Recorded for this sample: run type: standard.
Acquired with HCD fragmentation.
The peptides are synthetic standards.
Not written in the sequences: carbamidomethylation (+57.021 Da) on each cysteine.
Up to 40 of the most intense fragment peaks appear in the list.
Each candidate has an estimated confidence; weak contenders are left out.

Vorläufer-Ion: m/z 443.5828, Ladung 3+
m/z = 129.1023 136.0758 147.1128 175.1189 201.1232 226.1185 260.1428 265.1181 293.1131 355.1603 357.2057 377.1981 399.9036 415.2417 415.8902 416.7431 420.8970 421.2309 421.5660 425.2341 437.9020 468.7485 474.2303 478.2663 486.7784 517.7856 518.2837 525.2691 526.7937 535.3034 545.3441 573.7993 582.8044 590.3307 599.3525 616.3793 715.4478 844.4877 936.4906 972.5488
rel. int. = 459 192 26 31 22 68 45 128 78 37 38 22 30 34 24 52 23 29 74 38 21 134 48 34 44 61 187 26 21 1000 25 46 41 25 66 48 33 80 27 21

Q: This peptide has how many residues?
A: Length: 11 residues.

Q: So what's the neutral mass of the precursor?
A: With 1.00728 as the proton mass, (m/z − 1.00728) × 3 = 1327.727 Da.

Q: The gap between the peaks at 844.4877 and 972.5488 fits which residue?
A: A gap of 128.0611 fits glutamine (Q), residue mass 128.0586.

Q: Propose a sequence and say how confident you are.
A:
1) MKPQEVAKIER	99%

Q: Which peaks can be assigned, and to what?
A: 535.3034 y9++; 844.4877 y7+; 226.1185 internal PQ; 599.3525 y10++; 616.3793 y5+; 260.1428 b2+; 486.7784 y8++; 357.2057 y9+++; 355.1603 internal PQE; 478.2663 y8-NH3++; 715.4478 y6+; 175.1189 y1+; 399.9036 y10+++; 525.2691 internal PQEVA; 545.3441 y4+; 526.7937 y9-NH3++; 972.5488 y8+